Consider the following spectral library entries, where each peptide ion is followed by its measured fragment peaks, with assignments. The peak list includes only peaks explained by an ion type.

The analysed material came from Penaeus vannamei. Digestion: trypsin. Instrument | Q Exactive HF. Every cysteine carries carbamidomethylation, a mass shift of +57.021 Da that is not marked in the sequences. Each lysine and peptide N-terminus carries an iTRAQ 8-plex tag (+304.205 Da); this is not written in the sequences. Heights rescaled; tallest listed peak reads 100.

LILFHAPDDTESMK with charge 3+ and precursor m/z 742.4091
- 104.053 | 10 immonium M,
- 110.071 | 100 immonium H,
- 328.112 | 10 PDD internal,
- 390.296 | 13 a1,
- 418.291 | 71 b1,
- 451.314 | 52 y1,
- 464.798 | 26 b5²⁺,
- 500.316 | 11 b6²⁺,
- 531.378 | 31 b2,
- 582.354 | 9 y2,
- 644.462 | 46 b3,
- 669.391 | 16 y3,
- 791.531 | 56 b4,
- 899.480 | 9 y5,
- 928.590 | 9 b5,
- 1226.584 | 22 y8
Confidence: 99%